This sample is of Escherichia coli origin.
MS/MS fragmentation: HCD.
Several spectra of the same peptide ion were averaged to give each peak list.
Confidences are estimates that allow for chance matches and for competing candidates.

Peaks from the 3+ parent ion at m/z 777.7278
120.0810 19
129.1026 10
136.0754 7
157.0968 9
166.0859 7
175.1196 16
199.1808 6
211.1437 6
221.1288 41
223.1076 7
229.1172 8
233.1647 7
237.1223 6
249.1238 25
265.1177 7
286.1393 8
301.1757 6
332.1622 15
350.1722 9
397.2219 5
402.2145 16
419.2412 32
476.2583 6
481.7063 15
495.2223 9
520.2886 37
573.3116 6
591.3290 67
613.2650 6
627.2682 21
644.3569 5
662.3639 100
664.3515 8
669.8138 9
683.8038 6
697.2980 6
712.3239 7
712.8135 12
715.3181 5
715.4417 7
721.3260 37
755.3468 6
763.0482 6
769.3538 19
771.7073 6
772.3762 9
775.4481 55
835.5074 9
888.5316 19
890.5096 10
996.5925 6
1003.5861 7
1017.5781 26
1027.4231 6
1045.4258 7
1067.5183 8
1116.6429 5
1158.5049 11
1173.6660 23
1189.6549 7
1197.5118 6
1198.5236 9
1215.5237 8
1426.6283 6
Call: TFTYMATDNIGVELLAATPFR
Est. probability: 99%
PTMs: none; Elemental formula: C106H163N25O32S; Calculated monoisotopic mass: 2330.1617 Da; Backbone bonds with an ion: 14 of 20; Protein match: Outer membrane protein W (ompW, P0A915); Stretches of unproven order: T1-F2, Y4-A6, T7-N9, P19-F20
Fragment annotation: y(1) = 175.1196, y(3) = 419.2412, y(4) = 520.2886, y(5) = 591.3290, y(6) = 662.3639, y(7) = 775.4481, y(8) = 888.5316, y(9) = 1017.5781, y(10) = 1116.6429, y(11) = 1173.6660, b(2) = 249.1238, b(3) = 350.1722, b(6) = 715.3181, b(9) = 1045.4258, y(3)-NH3 = 402.2145, y(5)-H2O = 573.3116, y(6)-H2O = 644.3569, b(3)-H2O = 332.1622, b(4)-H2O = 495.2223, b(6)-H2O = 697.2980, b(9)-H2O = 1027.4231, b(13)-NH3 = 1426.6283, a(2) = 221.1288, internal GV-CO = 129.1026, internal GV = 157.0968, internal VE = 229.1172, internal TY-CO = 237.1223, internal TY = 265.1177, internal GVE = 286.1393, immonium F = 120.0810, immonium Y = 136.0754